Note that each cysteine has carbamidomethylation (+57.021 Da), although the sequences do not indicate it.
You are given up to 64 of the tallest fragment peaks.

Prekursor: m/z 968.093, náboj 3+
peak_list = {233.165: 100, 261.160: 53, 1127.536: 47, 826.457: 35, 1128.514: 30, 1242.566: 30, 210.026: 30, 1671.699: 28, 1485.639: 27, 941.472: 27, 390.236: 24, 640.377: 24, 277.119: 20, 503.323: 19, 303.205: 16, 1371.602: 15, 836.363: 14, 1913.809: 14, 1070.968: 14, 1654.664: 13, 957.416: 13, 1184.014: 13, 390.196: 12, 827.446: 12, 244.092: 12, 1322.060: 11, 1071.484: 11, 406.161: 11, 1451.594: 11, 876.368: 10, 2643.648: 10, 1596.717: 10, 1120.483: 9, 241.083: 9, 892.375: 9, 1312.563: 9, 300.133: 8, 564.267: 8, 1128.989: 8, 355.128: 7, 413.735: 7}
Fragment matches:
303.205 y3
390.236 y4
503.323 y5
640.377 y6
826.457 y8
941.472 y9
1127.536 y11
564.267 y11^2
1242.566 y12
1371.602 y13
1485.639 y14
1671.699 y16
836.363 y16^2
1913.809 y18
957.416 y18^2
1070.968 y20^2
261.160 b2
390.196 b3
876.368 b7
1654.664 y16-NH3
1184.014 y22-NH3^2
1312.563 y24-H2O^2
233.165 a2
244.092 QD internal
277.119 FE internal
300.133 NQG internal
406.161 FEE internal
Best hit: IFEEQDNLNQGENEDGEDGEHLSGVK
Estimated confidence: 0.99
Also possible: none in contention
Modifications: none
Elemental formula: C119H180N34O51
Calculated mass: 2901.2537 Da
Explained intensity: 78%
Bonds covered: 16 of 25
Precursor neutral mass: 2901.257 Da
Order not fixed by the main ion series: I1-F2, E4-D6, N9-Q10, G11-E12, G16-E17, G19-E20, G24-K26

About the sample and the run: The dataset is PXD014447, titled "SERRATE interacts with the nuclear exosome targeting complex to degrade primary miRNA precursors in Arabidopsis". The origin of the sample is Arabidopsis thaliana. The peptides result from digestion with trypsin. Spectra were acquired on Q Exactive.